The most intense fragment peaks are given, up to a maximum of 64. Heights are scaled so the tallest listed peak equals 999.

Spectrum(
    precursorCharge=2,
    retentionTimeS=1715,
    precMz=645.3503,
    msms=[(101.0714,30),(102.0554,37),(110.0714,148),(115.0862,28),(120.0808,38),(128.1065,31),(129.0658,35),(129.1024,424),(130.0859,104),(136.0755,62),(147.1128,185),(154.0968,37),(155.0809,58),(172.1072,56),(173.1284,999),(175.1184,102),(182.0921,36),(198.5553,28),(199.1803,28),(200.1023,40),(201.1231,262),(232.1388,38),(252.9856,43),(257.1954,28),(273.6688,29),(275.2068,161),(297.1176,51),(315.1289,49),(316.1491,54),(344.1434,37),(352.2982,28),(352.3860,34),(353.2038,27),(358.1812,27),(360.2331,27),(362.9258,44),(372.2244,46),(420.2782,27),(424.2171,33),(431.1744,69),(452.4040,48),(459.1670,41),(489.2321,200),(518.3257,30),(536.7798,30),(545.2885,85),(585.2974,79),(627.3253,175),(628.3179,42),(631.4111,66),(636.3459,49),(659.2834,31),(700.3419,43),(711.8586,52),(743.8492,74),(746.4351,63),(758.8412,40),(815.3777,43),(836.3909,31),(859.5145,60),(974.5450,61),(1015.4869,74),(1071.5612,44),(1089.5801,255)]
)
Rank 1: TVHGPDAHVTKK (good)
Modified residues: none
Error: -2.1 ppm
Intensity explained: 55%
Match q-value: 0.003
Residues the ladder does not order: T1-V2, H3-H8, V9-T10
Peak assignments: 147.11 = y1 | 275.21 = y2 | 1089.58 = y10 | 545.29 = y10 2+ | 201.12 = b2 | 815.38 = b8 | 1015.49 = b10 | 129.10 = y1-H2O | 130.09 = y1-NH3 | 257.20 = y2-H2O | 1071.56 = y10-H2O | 536.78 = y10-NH3 2+ | 173.13 = a2 | 636.35 = parent-H2O 2+ | 155.08 = internal GP | 110.07 = immonium H

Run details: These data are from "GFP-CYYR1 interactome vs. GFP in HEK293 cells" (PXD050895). The sample under study is from Homo sapiens. Sample conditions: strain: HEK293; material: cell lysate; extract: GFP-Trap affinity pull-down. Digest: trypsin. The mass spectrometer used was Q Exactive HF-X, with HCD as the fragmentation method.